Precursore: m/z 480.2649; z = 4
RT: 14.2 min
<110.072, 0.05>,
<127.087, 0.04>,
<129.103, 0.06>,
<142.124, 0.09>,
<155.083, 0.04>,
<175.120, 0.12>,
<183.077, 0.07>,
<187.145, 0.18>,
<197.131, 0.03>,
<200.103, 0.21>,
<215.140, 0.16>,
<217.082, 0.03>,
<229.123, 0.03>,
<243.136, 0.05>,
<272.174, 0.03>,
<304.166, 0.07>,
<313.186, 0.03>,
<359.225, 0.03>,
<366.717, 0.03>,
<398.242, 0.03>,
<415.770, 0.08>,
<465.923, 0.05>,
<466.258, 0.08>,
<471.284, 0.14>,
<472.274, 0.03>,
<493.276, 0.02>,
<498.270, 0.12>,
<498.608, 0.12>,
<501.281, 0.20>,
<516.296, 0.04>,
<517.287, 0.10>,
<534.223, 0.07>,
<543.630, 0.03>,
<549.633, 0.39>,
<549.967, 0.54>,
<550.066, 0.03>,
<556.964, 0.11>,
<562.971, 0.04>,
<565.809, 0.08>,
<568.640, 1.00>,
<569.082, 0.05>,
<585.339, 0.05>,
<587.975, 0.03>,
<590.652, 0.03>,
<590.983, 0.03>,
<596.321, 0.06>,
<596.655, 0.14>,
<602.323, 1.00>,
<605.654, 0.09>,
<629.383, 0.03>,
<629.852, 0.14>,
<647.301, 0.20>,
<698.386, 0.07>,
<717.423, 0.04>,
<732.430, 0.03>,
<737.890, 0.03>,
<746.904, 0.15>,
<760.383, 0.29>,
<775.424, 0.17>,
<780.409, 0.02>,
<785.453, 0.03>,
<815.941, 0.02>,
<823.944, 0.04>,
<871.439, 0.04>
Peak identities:
m/z 175.120: y1
m/z 585.339: y5
m/z 501.281: y8 2+
m/z 565.809: y9 2+
m/z 629.852: y10 2+
m/z 698.386: y11 2+
m/z 465.923: y11 3+
m/z 746.904: y12 2+
m/z 498.270: y12 3+
m/z 775.424: y13 2+
m/z 517.287: y13 3+
m/z 823.944: y14 2+
m/z 549.633: y14 3+
m/z 568.640: y15 3+
m/z 602.323: y16 3+
m/z 215.140: b2
m/z 780.409: b14 2+
m/z 197.131: b2-H2O
m/z 187.145: a2
m/z 127.087: internal GP-CO
m/z 155.083: internal GP
m/z 243.136: internal EL
m/z 110.072: imm. H
m/z 498.608: y12 3+ M+1
m/z 549.967: y14 3+ M+1
Best candidate: ITGPGPHKEPYRPELAR
ID confidence: confident, 99%
Other candidates: none close
PTMs: none; Chemical formula: C86H136N26O24; Monoisotopic mass: 1917.0221 Da; Mass error: +4.4 ppm; Cleavages seen: 12 of 16; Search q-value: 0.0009; Stretches of unproven order: P10-R12, P13-E14, L15-A16

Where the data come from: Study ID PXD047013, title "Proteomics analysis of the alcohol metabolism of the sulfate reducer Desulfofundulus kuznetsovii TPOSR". Source species: Desulfofundulus sp. TPOSR. The proteins were cleaved with trypsin. Fragmentation was carried out by HCD, with Orbitrap Exploris 480 as the instrument.